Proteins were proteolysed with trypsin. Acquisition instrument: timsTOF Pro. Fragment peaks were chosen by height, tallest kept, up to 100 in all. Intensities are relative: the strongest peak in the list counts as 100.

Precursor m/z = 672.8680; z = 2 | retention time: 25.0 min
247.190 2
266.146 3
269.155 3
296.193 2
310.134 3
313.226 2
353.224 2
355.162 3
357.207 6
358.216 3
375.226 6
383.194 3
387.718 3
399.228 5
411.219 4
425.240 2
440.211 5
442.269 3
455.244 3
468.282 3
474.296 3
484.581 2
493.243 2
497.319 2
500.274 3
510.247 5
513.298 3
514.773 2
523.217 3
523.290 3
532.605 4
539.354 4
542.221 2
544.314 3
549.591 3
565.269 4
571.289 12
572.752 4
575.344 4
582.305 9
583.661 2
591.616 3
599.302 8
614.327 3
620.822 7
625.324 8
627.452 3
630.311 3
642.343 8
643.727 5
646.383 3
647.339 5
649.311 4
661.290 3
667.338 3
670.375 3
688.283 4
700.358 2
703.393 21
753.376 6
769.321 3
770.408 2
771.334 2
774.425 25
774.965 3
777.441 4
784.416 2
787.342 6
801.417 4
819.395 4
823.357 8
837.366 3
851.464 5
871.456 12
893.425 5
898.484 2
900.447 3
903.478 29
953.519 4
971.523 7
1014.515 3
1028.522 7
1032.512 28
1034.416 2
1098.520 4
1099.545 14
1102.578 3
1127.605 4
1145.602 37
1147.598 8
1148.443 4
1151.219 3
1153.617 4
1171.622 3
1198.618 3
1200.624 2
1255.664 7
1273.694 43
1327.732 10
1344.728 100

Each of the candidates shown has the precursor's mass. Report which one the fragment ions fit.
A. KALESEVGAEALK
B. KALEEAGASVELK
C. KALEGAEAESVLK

Answer: B

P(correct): 99%
Peak identities:
- y5, 575.344
- y6, 646.383
- y7, 703.393
- y8, 774.425
- y8^2, 387.718
- y9, 903.478
- y10, 1032.512
- y11, 1145.602
- b3, 313.226
- b4, 442.269
- b6, 642.343
- b8, 770.408
- b12, 1198.618
- y10-18, 1014.515
- y11-18, 1127.605
- b3-17, 296.193
- b4-17, 425.240
- b6-17, 625.324
- b8-17, 753.376
- prec, 1344.728